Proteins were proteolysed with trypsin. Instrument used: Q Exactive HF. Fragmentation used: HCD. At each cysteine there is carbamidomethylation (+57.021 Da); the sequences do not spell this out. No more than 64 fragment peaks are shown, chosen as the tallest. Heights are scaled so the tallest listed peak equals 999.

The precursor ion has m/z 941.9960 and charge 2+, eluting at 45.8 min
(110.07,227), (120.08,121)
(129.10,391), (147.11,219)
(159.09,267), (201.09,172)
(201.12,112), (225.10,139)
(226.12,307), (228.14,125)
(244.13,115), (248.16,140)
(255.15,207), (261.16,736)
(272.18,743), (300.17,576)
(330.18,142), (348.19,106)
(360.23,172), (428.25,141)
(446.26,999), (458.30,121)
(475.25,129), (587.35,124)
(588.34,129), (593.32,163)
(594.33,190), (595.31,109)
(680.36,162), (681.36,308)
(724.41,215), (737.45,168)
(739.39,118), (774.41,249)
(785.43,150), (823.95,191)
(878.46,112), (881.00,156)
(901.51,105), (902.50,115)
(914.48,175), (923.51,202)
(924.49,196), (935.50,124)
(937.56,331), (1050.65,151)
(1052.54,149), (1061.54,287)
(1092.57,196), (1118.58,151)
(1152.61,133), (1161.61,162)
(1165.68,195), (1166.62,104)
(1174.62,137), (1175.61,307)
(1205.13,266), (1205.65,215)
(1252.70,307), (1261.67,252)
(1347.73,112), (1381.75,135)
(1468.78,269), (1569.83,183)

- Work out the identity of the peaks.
  737.45 y7
937.56 y9 +SI
1050.65 y10 +I
1165.68 y11 +D
1252.70 y12 +S
1381.75 y13 +E
1468.78 y14 +S
1569.83 y15 +T
201.09 b2 +EA
300.17 y3-NH3
110.07 Imm-H

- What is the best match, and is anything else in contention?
  EALTSESDISIAHVLAAR
Chance of being right: 0.99

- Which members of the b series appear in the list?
  b2.